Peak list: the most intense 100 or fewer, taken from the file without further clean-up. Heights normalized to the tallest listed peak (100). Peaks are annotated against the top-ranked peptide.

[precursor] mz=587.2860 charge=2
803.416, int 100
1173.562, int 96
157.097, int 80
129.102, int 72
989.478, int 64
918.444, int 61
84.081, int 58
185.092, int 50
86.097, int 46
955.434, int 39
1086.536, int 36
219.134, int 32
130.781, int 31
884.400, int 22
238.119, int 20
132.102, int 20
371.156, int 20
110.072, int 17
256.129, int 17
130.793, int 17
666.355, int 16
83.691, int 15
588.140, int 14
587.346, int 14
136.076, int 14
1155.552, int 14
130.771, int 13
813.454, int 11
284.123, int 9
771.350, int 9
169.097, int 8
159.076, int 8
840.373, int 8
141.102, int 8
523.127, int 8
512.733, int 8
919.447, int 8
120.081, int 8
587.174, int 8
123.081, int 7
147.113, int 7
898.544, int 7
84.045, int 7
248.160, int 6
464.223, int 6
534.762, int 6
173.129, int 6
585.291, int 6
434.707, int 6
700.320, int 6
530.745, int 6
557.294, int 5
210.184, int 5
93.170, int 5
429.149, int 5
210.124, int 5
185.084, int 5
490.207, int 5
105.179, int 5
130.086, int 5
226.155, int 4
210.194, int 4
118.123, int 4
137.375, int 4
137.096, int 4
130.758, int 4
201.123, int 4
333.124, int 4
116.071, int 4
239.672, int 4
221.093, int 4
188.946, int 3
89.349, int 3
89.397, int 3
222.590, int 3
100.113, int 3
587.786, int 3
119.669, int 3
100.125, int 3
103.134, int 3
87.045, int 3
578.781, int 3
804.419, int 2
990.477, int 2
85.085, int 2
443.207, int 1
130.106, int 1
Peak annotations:
m/z 132.10: y(1) +L
m/z 219.13: y(2) +S
m/z 666.36: y(6)
m/z 803.42: y(7) +H
m/z 918.44: y(8) +D
m/z 989.48: y(9) +A
m/z 1086.54: y(10) +P
m/z 185.09: b(2) +SP
m/z 256.13: b(3) +A
m/z 371.16: b(4) +D
m/z 884.40: b(8)
m/z 955.43: b(9) +A
m/z 201.12: y(2)-18
m/z 534.76: y(10)-18^2+
m/z 238.12: b(3)-18
m/z 490.21: b(5)-18
m/z 512.73: b(10)-18^2+
m/z 157.10: a(2)
m/z 1173.56: precursor
m/z 141.10: int. PA-28
m/z 159.08: int. AS
m/z 169.10: int. PA
m/z 221.09: int. GY
m/z 284.12: int. PAD
m/z 86.10: imm L/I
m/z 110.07: imm H
m/z 136.08: imm Y
m/z 804.42: y(7) isotope
m/z 919.45: y(8) isotope
m/z 990.48: y(9) isotope
Rank 1: SPADHRGYASL (very high, 99%)
Mods: none | Calculated monoisotopic mass: 1172.5574 Da | Error: +0.0 ppm | Bond coverage: 8 of 10 | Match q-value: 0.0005 | From protein: Transcription factor SOX-4 (SOX4, Q06945) | Measured neutral mass: 1172.557 Da

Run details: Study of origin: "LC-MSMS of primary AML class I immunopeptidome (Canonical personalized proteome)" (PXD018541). The sample comes from Homo sapiens. Experimental condition: material: leukemic blasts; clinical group: acute myeloid leukemia; extract: MHC class I peptides. Digestion: none; peptides measured without protease treatment. Instrument for these spectra: Q Exactive HF.